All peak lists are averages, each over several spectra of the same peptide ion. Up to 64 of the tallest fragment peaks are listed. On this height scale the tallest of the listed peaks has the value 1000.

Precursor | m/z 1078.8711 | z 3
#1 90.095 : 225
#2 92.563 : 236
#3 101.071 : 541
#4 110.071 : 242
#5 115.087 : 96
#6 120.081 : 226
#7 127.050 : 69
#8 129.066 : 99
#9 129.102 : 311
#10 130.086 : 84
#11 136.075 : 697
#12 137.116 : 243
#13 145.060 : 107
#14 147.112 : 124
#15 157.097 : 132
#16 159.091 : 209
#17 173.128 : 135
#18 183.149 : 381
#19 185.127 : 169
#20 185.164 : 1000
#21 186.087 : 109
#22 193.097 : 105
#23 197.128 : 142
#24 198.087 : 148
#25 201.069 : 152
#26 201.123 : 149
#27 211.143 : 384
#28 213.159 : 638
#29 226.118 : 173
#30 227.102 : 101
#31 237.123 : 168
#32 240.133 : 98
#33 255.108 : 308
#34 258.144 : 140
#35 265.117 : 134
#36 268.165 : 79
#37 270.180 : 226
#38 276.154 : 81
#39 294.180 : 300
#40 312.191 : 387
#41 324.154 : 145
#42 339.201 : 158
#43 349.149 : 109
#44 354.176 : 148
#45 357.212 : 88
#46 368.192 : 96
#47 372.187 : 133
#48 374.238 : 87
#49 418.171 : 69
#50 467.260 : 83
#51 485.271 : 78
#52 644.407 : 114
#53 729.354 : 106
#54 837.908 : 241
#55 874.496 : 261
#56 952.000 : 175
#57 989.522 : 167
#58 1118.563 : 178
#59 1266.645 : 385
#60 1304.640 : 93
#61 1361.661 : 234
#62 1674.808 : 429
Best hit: IVGSQPLTYGQSITDPCLGWEDTERLVEK
Estimated confidence: high
Elemental formula: C142H224N36O48S
Theoretical neutral mass: 3233.5914 Da
Matched intensity: 71%
Protein match: Phospho-2-dehydro-3-deoxyheptonate aldolase, Trp-sensitive (aroH, P00887)
Protein positions: 311-339
Order not fixed by the main ion series: I1-V2, P6-D15, P16-L18, T23-E24, R25-V27
Assignments: Imm-Q = 101.07, internal GS-H2O = 127.05, y1-H2O = 129.10, y1-NH3 = 130.09, Imm-Y = 136.08, internal GS = 145.06, y1 = 147.11, internal VG = 157.10, Imm-W = 159.09, internal SI-CO = 173.13, internal PL-CO = 183.15, a2 = 185.16, internal GQ = 186.09, internal PC = 201.07, internal SI = 201.12, internal PL = 211.14, b2 = 213.16, internal QP = 226.12, internal TY-CO = 237.12, y2-H2O = 258.14, internal TY = 265.12, b3 = 270.18, y2 = 276.15, internal PLT-H2O = 294.18, internal PLT = 312.19, b4-H2O = 339.20, internal YGQ = 349.15, b4 = 357.21, internal VGSQ = 372.19, b5-H2O = 467.26, b5 = 485.27, y5 = 644.41, y14++ = 837.91, y7 = 874.50, y8 = 989.52, y9 = 1118.56, y10 = 1304.64, y11 = 1361.66, y14 = 1674.81

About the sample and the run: Taxonomy: Escherichia coli. Dissociation method: HCD.